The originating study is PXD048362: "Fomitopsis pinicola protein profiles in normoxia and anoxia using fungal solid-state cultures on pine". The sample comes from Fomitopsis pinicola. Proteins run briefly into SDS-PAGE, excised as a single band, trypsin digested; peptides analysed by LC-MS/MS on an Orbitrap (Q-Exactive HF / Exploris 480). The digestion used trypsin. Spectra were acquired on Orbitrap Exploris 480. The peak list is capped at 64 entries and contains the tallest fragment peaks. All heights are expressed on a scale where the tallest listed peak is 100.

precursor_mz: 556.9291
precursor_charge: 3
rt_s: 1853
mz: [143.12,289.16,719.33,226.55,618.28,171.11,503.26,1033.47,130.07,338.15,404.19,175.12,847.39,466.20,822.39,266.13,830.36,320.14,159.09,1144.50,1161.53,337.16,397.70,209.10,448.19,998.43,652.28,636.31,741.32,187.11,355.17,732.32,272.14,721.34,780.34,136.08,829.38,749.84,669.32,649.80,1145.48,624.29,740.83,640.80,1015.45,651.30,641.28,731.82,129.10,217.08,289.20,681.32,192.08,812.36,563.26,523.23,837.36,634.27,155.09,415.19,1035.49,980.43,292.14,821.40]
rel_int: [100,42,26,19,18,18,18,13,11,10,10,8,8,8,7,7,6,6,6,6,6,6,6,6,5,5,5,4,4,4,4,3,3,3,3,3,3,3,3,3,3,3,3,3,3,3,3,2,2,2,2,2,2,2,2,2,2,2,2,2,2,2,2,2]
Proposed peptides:
1. GIEAHQWQTDVDNR: high, 99%
Elemental formula: C70H105N23O25
Explained intensity: 77%
Cleavages seen: 11 of 13
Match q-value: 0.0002
Observed mass: 1667.765 Da
Stretches of unproven order: G1-I2, E3-A4
Interpreted peaks: 143.12 [a(2)], 159.09 [Imm-W], 171.11 [b(2)], 175.12 [y(1)], 209.10 [int(AH)], 217.08 [int(TD)], 266.13 [int(HQ)], 272.14 [y(2)-NH3], 289.16 [y(2)], 320.14 [int(EAH-H2O)], 337.16 [int(AHQ)], 338.15 [int(EAH)], 404.19 [y(3)], 415.19 [y(7)-H2O++], 466.20 [int(EAHQ)], 503.26 [y(4)], 618.28 [y(5)], 624.29 [b(11)-H2O++], 636.31 [b(6)], 640.80 [y(10)-H2O++], 641.28 [y(10)-NH3++], 649.80 [y(10)++], 719.33 [y(6)], 740.83 [y(12)-H2O++], 741.32 [y(12)-NH3++], 749.84 [y(12)++], 822.39 [b(7)], 829.38 [y(7)-H2O], 830.36 [y(7)-NH3], 847.39 [y(7)], 1015.45 [y(8)-H2O], 1033.47 [y(8)], 1144.50 [y(9)-NH3], 1161.53 [y(9)]